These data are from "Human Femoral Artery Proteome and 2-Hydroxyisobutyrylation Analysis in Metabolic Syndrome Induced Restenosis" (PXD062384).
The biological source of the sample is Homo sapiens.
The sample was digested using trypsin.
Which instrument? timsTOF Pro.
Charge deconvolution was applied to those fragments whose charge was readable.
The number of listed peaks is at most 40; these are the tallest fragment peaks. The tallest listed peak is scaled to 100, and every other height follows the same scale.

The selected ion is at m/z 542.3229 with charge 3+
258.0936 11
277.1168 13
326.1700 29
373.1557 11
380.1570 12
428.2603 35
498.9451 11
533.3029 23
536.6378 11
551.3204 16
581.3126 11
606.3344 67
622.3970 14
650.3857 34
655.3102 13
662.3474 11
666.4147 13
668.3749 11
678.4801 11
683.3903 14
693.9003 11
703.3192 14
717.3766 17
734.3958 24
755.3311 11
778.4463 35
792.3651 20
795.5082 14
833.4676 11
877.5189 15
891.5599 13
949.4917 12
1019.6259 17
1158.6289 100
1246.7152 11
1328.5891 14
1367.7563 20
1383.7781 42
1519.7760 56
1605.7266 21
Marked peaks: 606.3344 is y5, 734.3958 is y6 +Q, 833.4676 is y7 +V, 1158.6289 is y10 +PID, 1383.7781 is y12 +PK, 891.5599 is b8, 1019.6259 is b9 +Q, 683.3903 is y12-H2O++, 326.1700 is int PID, 551.3204 is int PKPID, 650.3857 is int PKPIDV
Candidates:
1. LKPKPIDVQVITHH (more likely than not)